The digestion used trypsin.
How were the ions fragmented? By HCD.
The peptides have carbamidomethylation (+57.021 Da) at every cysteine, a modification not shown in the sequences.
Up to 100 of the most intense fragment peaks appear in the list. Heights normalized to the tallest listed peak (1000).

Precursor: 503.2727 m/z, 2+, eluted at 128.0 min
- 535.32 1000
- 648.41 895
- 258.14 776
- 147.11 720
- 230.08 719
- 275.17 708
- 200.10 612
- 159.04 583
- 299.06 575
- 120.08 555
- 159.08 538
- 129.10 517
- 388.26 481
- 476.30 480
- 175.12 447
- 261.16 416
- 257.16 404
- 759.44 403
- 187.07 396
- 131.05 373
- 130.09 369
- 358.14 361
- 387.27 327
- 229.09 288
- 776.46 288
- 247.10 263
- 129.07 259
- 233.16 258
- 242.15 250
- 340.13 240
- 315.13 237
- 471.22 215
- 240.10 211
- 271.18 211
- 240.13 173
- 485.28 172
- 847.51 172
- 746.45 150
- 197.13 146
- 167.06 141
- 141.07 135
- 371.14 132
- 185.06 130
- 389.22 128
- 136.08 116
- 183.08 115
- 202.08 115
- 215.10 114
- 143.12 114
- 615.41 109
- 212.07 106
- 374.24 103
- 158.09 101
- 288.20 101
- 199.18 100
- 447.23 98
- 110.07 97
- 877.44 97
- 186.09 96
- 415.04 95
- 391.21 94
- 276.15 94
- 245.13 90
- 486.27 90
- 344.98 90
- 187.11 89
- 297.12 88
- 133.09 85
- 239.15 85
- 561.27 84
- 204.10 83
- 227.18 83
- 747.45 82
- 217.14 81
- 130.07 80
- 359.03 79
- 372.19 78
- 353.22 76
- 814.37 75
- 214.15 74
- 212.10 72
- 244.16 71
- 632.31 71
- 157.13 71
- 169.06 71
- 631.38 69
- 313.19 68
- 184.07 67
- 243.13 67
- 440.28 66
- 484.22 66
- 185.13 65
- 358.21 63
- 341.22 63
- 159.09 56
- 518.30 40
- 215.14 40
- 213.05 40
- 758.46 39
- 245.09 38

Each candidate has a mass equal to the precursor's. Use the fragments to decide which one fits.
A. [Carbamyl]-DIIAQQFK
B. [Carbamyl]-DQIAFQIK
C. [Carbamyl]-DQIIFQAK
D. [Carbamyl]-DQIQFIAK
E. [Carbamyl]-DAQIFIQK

Answer: E, [Carbamyl]-DAQIFIQK. Matched ions (b and y): 3 for A, 6 for B, 3 for C, 3 for D and 11 for E.

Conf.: 0.99
Matched peaks: imm. F = 120.08, y1-H2O = 129.10, y1-NH3 = 130.09, a1 = 131.05, y1 = 147.11, b1 = 159.04, AQ internal = 200.10, a2 = 202.08, b2-H2O = 212.07, QI-CO internal = 214.15, b2 = 230.08, IF-CO internal = 233.16, QI internal = 242.15, y2-H2O = 257.16, y2-NH3 = 258.14, IF internal = 261.16, y2 = 275.17, AQI internal = 313.19, b3-H2O = 340.13, b3 = 358.14, IFI internal = 374.24, y3 = 388.26, QIF internal = 389.22, b4 = 471.22, y4-NH3 = 518.30, y4 = 535.32, y5-NH3 = 631.38, y5 = 648.41, y6-NH3 = 759.44, y6 = 776.46, y7 = 847.51